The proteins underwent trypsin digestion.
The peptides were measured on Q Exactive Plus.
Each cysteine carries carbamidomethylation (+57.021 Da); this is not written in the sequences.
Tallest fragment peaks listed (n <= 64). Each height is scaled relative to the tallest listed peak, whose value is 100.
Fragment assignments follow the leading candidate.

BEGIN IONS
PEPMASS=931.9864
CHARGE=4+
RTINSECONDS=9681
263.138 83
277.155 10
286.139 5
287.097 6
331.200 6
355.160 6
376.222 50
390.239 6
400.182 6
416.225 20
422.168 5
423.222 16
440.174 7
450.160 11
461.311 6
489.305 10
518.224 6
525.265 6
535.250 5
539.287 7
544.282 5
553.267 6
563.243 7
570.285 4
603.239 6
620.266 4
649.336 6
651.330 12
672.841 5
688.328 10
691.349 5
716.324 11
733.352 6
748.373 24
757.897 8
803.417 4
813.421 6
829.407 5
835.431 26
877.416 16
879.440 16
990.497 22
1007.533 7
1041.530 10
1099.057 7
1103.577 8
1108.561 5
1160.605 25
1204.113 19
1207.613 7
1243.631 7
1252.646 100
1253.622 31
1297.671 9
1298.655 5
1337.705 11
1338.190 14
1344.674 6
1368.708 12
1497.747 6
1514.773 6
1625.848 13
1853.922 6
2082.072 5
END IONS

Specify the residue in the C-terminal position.
That is arginine (R).

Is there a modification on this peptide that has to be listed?
No modification to report.

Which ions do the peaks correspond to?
{"y4": 416.23, "y5": 544.28, "y6": 691.35, "y7": 748.37, "y8": 877.42, "y9": 990.50, "y10": 1103.58, "y11": 1160.61, "y12": 1297.67, "y12 2+": 649.34, "y13": 1368.71, "y14": 1497.75, "y15": 1625.85, "y15 2+": 813.42, "y17": 1853.92, "y19": 2082.07, "y19 2+": 1041.53, "y20 2+": 1099.06, "y22 2+": 1204.11, "y23 2+": 1252.65, "y23 3+": 835.43, "y25 2+": 1337.71, "b2": 263.14, "b3": 376.22, "b4": 489.31, "b10": 1108.56, "y23-H2O 2+": 1243.63, "a4": 461.31, "int. YI": 277.16, "int. DLG": 286.14, "int. GND": 287.10, "int. YII": 390.24, "int. GNDL": 400.18, "int. PPID": 423.22, "int. YGND": 450.16, "int. PPIDLD": 651.33}

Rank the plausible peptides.
VYIIYGNDLGLPPIDLDLDKEAHGILEGFQPSGR
Confidence in the match: 99%
Close rivals: n/a

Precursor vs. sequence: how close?
Taking 931.9860 as the calculated m/z, the error equals +0.4 ppm.